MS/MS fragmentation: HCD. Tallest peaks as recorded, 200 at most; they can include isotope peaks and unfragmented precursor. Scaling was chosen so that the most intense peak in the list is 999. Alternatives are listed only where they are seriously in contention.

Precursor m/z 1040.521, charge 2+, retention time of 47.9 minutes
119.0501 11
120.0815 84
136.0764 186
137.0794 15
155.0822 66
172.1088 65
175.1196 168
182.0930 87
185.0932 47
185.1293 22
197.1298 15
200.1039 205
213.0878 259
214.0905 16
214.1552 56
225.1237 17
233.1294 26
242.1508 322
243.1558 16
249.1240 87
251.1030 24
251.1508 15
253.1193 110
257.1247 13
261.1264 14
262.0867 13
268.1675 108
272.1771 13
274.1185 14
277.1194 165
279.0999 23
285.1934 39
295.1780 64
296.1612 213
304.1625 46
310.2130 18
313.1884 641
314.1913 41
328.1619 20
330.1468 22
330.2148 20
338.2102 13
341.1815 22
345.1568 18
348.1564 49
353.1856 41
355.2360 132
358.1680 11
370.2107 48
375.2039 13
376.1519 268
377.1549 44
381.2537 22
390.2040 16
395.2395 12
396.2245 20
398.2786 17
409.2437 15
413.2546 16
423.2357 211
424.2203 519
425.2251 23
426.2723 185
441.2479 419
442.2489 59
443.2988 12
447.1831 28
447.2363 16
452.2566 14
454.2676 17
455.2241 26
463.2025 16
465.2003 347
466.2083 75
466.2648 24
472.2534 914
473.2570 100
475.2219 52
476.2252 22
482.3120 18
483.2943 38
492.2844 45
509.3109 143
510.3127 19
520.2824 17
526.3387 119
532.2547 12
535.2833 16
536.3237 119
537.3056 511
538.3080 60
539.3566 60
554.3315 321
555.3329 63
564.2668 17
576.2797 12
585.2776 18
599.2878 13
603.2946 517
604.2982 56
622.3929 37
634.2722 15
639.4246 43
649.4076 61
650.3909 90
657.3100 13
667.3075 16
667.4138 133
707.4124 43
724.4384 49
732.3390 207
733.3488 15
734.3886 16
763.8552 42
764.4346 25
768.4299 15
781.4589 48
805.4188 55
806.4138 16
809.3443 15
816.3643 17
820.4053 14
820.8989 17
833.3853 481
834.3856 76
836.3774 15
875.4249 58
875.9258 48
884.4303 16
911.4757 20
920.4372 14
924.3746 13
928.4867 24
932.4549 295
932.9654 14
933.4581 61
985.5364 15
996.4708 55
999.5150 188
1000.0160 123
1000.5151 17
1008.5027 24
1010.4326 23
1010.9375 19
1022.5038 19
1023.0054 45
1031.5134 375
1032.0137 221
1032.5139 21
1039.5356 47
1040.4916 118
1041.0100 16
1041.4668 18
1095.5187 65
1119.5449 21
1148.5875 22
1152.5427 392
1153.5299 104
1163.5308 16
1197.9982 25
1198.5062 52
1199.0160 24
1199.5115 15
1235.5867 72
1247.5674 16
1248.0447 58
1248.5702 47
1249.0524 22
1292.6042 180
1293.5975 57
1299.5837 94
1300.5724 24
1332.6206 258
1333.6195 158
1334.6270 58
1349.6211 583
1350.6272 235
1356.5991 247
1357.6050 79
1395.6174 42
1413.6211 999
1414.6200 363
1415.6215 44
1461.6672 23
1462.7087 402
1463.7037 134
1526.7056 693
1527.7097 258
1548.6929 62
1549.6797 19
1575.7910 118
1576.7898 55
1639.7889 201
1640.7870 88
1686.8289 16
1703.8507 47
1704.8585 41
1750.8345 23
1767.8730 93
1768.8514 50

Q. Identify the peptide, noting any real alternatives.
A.
1. QAIQILGGM(ox)GYVTEMPAER: 99%

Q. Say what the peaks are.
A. 175.1196 y(1); 304.1625 y(2); 375.2039 y(3); 472.2534 y(4); 603.2946 y(5); 732.3390 y(6); 833.3853 y(7); 932.4549 y(8); 1095.5187 y(9); 1152.5427 y(10); 1299.5837 y(11); 1356.5991 y(12); 1413.6211 y(13); 1526.7056 y(14); 763.8552 y(14)++; 1639.7889 y(15); 820.4053 y(15)++; 884.4303 y(16)++; 200.1039 b(2); 313.1884 b(3); 441.2479 b(4); 554.3315 b(5); 667.4138 b(6); 724.4384 b(7); 781.4589 b(8); 1148.5875 b(11); 455.2241 y(4)-NH3; 816.3643 y(7)-NH3; 1292.6042 y(12)-CH4SO; 1349.6211 y(13)-CH4SO; 1395.6174 y(13)-H2O; 1462.7087 y(14)-CH4SO; 1575.7910 y(15)-CH4SO; 1703.8507 y(16)-CH4SO; 1750.8345 y(16)-NH3; 875.4249 y(16)-H2O++; 182.0930 b(2)-H2O; 295.1780 b(3)-H2O; 296.1612 b(3)-NH3; 423.2357 b(4)-H2O; 424.2203 b(4)-NH3; 536.3237 b(5)-H2O; 537.3056 b(5)-NH3; 649.4076 b(6)-H2O; 650.3909 b(6)-NH3; 707.4124 b(7)-NH3; 764.4346 b(8)-NH3; 911.4757 b(9)-NH3; 172.1088 a(2); 285.1934 a(3); 413.2546 a(4); 526.3387 a(5); 639.4246 a(6); 1031.5134 parent-H2O++; 185.1293 AI internal; 214.1552 IQ-CO internal; 242.1508 IQ internal; 262.0867 GGM(ox) internal; 355.2360 IQI internal; 426.2723 AIQI internal; 136.0764 immonium Y; 137.0794 immonium Y 13C; 243.1558 IQ internal 13C; 314.1913 b(3) 13C; 425.2251 b(4)-NH3 13C; 442.2489 b(4) 13C; 473.2570 y(4) 13C; 538.3080 b(5)-NH3 13C; 555.3329 b(5) 13C; 604.2982 y(5) 13C; 733.3488 y(6) 13C; 834.3856 y(7) 13C; 875.9258 y(16)-H2O++ 13C; 933.4581 y(8) 13C; 1032.0137 parent-H2O++ 13C; 1032.5139 parent-H2O++ 13C2; 1293.5975 y(12)-CH4SO 13C; 1350.6272 y(13)-CH4SO 13C; 1357.6050 y(12) 13C; 1414.6200 y(13) 13C; 1415.6215 y(13) 13C2; 1463.7037 y(14)-CH4SO 13C; 1527.7097 y(14) 13C; 1576.7898 y(15)-CH4SO 13C; 1640.7870 y(15) 13C; 1704.8585 y(16)-CH4SO 13C

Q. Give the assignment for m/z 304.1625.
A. The ion y(2) accounts for m/z 304.1625: the last 2 residues (ER), charge 1+.

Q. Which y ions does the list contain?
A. y1, y2, y3, y4, y5, y6, y7, y8, y9, y10, y11, y12, y13, y14, y15 and y16.

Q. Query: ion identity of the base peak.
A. m/z 1413.6211 is y(13): the last 13 residues (GGMGYVTEMPAER), charge 1+.

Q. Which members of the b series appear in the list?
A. b2, b3, b4, b5, b6, b7, b8 and b11.